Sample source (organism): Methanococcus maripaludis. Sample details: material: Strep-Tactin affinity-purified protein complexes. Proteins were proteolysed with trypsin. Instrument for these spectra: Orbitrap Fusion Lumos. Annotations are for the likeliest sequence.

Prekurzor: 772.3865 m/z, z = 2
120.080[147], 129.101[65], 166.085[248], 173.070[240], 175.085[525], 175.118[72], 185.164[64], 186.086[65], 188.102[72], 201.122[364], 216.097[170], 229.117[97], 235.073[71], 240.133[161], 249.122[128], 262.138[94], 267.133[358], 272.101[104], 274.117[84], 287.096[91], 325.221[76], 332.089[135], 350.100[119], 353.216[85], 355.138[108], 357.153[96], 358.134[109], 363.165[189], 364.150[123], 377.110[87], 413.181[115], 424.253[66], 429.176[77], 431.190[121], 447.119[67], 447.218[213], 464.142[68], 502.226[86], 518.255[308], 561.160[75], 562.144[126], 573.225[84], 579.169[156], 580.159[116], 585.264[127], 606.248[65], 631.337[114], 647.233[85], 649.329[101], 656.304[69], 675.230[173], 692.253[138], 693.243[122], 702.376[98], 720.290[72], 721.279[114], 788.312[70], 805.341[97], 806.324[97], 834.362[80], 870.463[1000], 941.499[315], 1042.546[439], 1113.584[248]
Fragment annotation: y2 +DK 262.14, y4 +GQ 447.22, y5 +A 518.26, y6 +I 631.34, y7 +A 702.38, y9 +PA 870.46, y10 +A 941.50, y11 +T 1042.55, y12 +A 1113.58, b2 +DL 229.12, b3 +W[+15.9949] 431.19, b4 +A 502.23, y1-18 129.10, y13-18^2 649.33, b3-18 413.18, b5-18 585.26, b6-18 656.30, a2 201.12, GQ internal 186.09, APA internal 240.13, W[+15.9949]A internal 274.12, PAAI internal 353.22, PAAIA internal 424.25
Match: DLW[+15.9949]ATAPAAIAGQDK, probability 0.90
Molecular formula: C68H106N18O23 | Theoretical neutral mass: 1542.7678 Da | Precursor mass error: -6.1 ppm | Share of listed intensity explained: 46% | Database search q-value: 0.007 | Order taken from the database: D1-L2, P7-A8, G12-Q13, D14-K15